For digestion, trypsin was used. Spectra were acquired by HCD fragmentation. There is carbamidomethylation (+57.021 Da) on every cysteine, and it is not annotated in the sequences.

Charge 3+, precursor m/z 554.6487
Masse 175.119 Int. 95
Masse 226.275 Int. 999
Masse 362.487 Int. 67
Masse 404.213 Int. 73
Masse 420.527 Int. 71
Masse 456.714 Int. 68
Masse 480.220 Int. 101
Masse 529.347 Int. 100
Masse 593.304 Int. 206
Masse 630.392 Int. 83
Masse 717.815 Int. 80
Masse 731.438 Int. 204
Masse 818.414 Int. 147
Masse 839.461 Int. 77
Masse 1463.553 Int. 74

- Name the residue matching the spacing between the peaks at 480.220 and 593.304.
  Taking the difference yields 113.084, in agreement with leucine or isoleucine (L/I), residue mass 113.084.

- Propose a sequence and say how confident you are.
  DNIHLPQLTTQIIR
Probability correct: 99%

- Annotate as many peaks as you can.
  175.119  y1
480.220  b4
529.347  y4
593.304  b5
630.392  y5
731.438  y6
818.414  b7

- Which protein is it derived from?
  DNA-directed RNA polymerase subunit beta' C-terminal section (rpoC1B, Q8HUH0, Chlamydomonas reinhardtii), residues 419 to 432; the same sequence is also encoded elsewhere (other genes: 1).

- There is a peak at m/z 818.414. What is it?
  The signal at m/z 818.414 corresponds to b7, namely the first 7 residues (DNIHLPQ), charge 1+.

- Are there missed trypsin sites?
  No site was missed.

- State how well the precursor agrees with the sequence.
  Calculation gives m/z 554.6493, hence an error of -1.1 ppm.